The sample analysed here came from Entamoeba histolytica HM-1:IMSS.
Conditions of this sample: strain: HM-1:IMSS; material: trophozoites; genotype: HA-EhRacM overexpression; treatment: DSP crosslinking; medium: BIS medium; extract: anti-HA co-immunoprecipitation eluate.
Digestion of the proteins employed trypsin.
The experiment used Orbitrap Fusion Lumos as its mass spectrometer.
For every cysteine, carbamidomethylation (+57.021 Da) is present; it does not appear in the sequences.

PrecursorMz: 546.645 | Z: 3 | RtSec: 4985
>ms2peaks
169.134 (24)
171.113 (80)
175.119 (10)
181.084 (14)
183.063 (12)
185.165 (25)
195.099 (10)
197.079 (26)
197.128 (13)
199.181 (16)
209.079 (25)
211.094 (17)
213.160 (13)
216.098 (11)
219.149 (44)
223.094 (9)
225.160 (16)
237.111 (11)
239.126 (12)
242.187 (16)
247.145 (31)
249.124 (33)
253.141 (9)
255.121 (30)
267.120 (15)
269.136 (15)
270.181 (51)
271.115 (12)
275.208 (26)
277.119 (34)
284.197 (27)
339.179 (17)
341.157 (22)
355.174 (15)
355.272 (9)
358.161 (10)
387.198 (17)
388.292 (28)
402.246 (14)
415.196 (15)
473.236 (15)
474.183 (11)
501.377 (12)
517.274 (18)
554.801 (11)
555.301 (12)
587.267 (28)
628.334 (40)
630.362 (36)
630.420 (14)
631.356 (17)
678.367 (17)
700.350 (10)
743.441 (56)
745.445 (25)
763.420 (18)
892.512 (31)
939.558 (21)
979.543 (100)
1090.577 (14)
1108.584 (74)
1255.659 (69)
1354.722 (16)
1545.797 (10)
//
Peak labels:
275.208  y2 +KK
388.292  y3 +L
501.377  y4 +I
630.420  y5 +E
745.445  y6 +D
892.512  y7 +F
979.543  y8 +S
1108.584  y9 +E
554.801  y9++
1255.659  y10 +F
628.334  y10++
1354.722  y11 +V
171.113  b2 +IG
284.197  b3 +L
1090.577  y9-H2O
270.181  int(GLV)
355.272  int(ILK)
358.161  int(DEI)
555.301  y9++ isotope
Top candidate: IGLVFESFDEILKK
Confidence: 0.99
Mods: none
Elemental formula: C78H124N16O22
Share of listed intensity explained: 43%
Organism: Entamoeba histolytica
Precursor neutral mass: 1636.913 Da